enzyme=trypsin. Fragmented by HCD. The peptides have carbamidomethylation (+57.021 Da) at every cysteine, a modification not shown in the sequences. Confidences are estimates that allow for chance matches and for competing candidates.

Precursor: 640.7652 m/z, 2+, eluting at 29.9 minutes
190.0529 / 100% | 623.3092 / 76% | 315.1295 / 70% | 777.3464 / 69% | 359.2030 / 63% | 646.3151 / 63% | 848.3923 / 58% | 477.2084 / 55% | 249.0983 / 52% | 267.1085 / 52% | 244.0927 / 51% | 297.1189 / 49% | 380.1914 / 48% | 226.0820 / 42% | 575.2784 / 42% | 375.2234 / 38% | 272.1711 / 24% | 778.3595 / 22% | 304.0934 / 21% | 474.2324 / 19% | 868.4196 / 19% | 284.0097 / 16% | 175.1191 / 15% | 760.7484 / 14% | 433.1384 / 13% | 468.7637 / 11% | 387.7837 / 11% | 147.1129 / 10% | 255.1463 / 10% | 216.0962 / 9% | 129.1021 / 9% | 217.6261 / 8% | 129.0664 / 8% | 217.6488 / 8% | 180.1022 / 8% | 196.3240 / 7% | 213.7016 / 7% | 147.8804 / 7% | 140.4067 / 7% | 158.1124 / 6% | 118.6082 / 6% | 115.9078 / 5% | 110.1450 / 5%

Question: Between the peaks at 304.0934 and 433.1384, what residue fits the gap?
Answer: The peaks are 129.0450 apart, matching glutamate (E) with residue mass 129.0426.

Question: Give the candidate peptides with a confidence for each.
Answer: {"(ac)-M(ox)NEAMATDSPR": "99%"}

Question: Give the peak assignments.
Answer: 175.12 (y1), 272.17 (y2), 359.20 (y3), 474.23 (y4), 575.28 (y5), 646.32 (y6), 848.39 (y8), 190.05 (b1), 304.09 (b2), 433.14 (b3), 255.15 (y2-NH3), 216.10 (internal-NE-CO), 226.08 (internal-NE-H2O), 244.09 (internal-NE), 297.12 (internal-NEA-H2O), 315.13 (internal-NEA)

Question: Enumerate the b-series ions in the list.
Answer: b1, b2 and b3.

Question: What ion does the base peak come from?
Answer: The signal at m/z 190.0529 is annotated b1: the first residue (M), charge 1+.

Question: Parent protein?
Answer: BCAS3 microtubule associated cell migration factor (BCAS3, Q9H6U6), residues 1 to 11.

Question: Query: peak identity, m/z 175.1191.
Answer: The peak at m/z 175.1191 is y1: the last residue (R), charge 1+.